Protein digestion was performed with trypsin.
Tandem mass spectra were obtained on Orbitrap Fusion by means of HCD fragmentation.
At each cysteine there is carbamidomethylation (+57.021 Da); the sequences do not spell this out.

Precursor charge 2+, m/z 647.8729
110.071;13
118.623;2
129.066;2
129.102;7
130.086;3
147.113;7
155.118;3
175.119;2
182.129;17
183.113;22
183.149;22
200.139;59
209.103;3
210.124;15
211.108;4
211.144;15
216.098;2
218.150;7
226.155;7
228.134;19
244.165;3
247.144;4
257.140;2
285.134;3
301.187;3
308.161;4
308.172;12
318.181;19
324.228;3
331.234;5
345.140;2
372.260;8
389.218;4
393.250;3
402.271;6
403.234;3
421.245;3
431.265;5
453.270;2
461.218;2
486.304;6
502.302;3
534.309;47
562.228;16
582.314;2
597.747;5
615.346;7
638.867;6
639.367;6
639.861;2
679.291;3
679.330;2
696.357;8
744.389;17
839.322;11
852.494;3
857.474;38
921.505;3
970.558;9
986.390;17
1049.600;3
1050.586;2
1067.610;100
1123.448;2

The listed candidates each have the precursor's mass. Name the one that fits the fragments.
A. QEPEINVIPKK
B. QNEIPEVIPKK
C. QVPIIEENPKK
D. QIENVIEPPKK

Answer C: QVPIIEENPKK. Matches (b and y ions) = 2 for A, 2 for B, 10 for C and 2 for D.

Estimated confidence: confident
Fragment annotation: 129.102 is y1-H2O | 130.086 is y1-NH3 | 147.113 is y1 | 183.149 is int(PI-CO) | 200.139 is a2 | 210.124 is b2-H2O | 211.108 is b2-NH3 | 211.144 is int(PI) | 226.155 is int(PK) | 228.134 is b2 | 308.161 is b3-NH3 | 324.228 is int(PII) | 372.260 is y3 | 421.245 is b4-NH3 | 453.270 is int(PIIE) | 486.304 is y4 | 534.309 is y9(2+) | 582.314 is int(PIIEE) | 615.346 is y5 | 638.867 is prec-H2O(2+) | 639.367 is prec-H2O(2+) iso1 | 696.357 is int(PIIEEN) | 744.389 is y6 | 857.474 is y7 | 970.558 is y8 | 1049.600 is y9-H2O | 1050.586 is y9-NH3 | 1067.610 is y9